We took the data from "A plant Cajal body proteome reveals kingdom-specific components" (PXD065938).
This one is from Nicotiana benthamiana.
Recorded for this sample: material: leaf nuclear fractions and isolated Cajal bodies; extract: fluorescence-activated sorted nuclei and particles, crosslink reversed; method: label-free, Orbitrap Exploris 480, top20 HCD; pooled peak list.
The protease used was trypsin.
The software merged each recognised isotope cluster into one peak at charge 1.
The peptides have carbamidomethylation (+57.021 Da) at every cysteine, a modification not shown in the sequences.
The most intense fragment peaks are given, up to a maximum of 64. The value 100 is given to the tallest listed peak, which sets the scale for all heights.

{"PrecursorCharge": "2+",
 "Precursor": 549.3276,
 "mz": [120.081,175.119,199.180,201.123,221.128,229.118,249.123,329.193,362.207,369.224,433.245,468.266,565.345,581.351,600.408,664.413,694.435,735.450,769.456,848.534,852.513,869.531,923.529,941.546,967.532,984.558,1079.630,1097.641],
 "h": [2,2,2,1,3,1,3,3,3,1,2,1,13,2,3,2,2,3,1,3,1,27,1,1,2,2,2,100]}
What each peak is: y1 (175.119); y3 (329.193); y8 (869.531); y9 (984.558); b2 (229.118); b7 (769.456); b9 (923.529); y4-NH3 (468.266); y5-NH3 (581.351); y6-NH3 (694.435); y9-NH3 (967.532); a2 (201.123); precursor (1097.641)
Peptide call: LDSALLRPGR
Match confidence: fair, 75%
Neutral mass: 1096.641 Da